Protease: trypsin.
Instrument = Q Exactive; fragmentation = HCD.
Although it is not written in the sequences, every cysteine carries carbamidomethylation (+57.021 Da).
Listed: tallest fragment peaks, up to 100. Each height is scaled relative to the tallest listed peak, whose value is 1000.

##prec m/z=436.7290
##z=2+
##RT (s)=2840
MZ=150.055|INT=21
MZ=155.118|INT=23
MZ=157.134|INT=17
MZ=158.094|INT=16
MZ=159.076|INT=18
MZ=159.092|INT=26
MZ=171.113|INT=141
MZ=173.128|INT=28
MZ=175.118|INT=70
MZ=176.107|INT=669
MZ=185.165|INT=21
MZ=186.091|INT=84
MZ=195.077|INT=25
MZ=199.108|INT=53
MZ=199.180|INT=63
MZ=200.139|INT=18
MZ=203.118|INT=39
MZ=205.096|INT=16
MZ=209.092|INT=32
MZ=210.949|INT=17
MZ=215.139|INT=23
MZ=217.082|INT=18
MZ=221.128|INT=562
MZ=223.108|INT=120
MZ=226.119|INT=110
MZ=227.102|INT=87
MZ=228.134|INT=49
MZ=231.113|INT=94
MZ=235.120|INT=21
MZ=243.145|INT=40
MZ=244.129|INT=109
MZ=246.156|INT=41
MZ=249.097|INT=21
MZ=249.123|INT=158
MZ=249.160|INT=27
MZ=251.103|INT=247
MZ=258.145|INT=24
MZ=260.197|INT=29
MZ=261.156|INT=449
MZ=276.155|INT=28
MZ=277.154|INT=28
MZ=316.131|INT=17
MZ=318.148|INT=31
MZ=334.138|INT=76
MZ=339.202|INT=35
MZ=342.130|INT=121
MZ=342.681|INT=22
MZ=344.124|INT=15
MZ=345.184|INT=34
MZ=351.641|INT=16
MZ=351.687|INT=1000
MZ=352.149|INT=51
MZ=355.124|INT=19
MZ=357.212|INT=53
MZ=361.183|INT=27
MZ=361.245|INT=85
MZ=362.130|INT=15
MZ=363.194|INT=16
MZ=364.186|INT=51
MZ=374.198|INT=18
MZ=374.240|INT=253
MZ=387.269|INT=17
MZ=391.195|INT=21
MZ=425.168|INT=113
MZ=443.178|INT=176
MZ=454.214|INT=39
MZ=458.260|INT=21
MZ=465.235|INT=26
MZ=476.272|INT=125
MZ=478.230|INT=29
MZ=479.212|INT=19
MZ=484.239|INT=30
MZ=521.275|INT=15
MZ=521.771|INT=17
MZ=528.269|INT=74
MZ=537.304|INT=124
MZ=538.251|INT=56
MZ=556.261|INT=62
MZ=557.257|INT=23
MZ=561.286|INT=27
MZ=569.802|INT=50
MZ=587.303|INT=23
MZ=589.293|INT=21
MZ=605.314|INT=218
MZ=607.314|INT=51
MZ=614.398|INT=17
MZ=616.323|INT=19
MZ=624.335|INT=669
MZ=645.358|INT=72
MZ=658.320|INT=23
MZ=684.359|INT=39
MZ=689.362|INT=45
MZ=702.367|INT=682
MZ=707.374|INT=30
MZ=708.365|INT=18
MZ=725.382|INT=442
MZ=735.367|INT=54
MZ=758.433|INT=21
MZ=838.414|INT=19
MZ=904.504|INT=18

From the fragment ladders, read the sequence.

In neutral form, the 2+ precursor at m/z 436.7290 has a mass of 871.443 Da.

Reading from the C-terminal end, the y series starts at water plus a proton (19.018):
y2 261.156: +242.138 = a gap, perhaps E + L/I, or K + N
y3 374.240: +113.084 = L/I
y4 537.304: +163.064 = Y
y5 624.335: +87.031 = S
y6 725.382: +101.047 = T
Remainder from the last y ion to MH+: 147.07 = F

Reading, N- to C-terminus: FTSYL[242.138 Da] (unresolved stretches are given as masses). Leu and Ile weigh the same, so both are written L.

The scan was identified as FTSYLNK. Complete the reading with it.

242.138 Da is NK, whose residues add up to 242.138.
Total: 871.444 Da calculated, 871.443 Da from the precursor.

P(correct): 99%
What each peak is: a2 at 221.128; b2-H2O at 231.113; y2-H2O at 243.145; y2-NH3 at 244.129; b2 at 249.123; y2 at 261.156; b3-H2O at 318.148; int. TSY-H2O at 334.138; int. TSY at 352.149; y3-NH3 at 357.212; y6++ at 363.194; int. SYL at 364.186; y3 at 374.240; int. YLN at 391.195; int. TSYL at 465.235; int. SYLN at 478.230; y4 at 537.304; y5-NH3 at 607.314; y5 at 624.335; y6-H2O at 707.374; y6 at 725.382
Likely also present: GLPEDTIK, 2+, precursor 436.74. Ions: b2 at 171.113; y2 at 260.197; y3 at 361.245; y4 at 476.272; y5 at 605.314; y6 at 702.367